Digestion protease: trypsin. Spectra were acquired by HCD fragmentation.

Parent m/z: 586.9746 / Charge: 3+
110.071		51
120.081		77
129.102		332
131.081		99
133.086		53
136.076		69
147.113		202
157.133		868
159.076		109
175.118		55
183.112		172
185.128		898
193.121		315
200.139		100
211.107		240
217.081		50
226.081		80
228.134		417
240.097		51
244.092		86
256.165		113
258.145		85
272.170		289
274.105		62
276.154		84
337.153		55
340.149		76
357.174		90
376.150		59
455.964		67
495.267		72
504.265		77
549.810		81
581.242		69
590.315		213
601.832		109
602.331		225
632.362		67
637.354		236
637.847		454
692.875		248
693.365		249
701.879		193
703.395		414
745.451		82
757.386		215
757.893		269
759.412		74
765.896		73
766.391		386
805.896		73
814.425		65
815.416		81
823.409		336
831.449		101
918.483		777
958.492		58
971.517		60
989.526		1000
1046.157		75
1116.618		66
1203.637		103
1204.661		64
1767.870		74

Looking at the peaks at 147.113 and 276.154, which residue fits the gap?
A gap of 129.041 fits glutamine (Q) with deamidation, residue mass 129.043.

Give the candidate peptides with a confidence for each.
LNEQASEEILKVEQ(deam)K [very strong]

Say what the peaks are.
y1-H2O 129.102, y1 147.113, a2 200.139, b2-NH3 211.107, b2 228.134, y2-H2O 258.145, y2 276.154, b3-NH3 340.149, b3 357.174, y4 504.265, y9-H2O^2+ 549.810, y10^2+ 602.331, y5 632.362, y11^2+ 637.847, y12-H2O^2+ 692.875, y12-NH3^2+ 693.365, y12^2+ 701.879, y6 745.451, y13-H2O^2+ 757.386, y13-NH3^2+ 757.893, y13^2+ 766.391, y14-H2O^2+ 814.425, y14^2+ 823.409, y9 1116.618, y10 1203.637